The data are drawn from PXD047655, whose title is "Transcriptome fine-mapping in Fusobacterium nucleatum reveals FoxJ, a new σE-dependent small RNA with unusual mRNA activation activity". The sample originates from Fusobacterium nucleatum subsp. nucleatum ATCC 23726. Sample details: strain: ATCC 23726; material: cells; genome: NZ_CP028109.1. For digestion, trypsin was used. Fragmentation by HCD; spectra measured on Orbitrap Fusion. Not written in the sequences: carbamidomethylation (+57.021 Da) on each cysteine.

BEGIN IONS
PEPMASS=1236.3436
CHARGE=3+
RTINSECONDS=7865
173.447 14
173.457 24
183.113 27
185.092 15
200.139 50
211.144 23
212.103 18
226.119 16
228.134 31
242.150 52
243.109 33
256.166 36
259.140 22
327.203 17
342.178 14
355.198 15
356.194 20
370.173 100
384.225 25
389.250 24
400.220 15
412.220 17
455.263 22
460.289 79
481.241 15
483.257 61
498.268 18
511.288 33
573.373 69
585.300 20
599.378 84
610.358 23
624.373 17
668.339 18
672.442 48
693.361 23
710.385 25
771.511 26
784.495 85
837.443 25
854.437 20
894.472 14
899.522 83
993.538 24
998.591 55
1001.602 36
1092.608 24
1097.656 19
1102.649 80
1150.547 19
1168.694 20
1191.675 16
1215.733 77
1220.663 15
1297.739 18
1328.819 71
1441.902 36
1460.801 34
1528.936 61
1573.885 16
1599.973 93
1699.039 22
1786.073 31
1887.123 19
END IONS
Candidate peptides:
1. EVPSGQLPSAVGVVVQNTGTAAAIYEAVVN(+0.98)GKPLIEK (prob. 90%)
Modified residues: deamidation on N30 | Elemental formula: C165H272N42O54 | Precursor error: +7.0 ppm | Explained intensity: 20% | Backbone bonds with an ion: 9 of 36 | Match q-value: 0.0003 | Species: Fusobacterium nucleatum | Measured neutral mass: 3706.009 Da | Order not shown by the fragments: E1-A23, G31-K32, P33-K37
Fragment matches: 784.495 y7, 599.378 y5, 899.522 y8, 998.591 y9, 1460.801 y13, 693.361 b7-H2O, 1168.694 y11, 1097.656 y10, 1297.739 y12, 1573.885 y14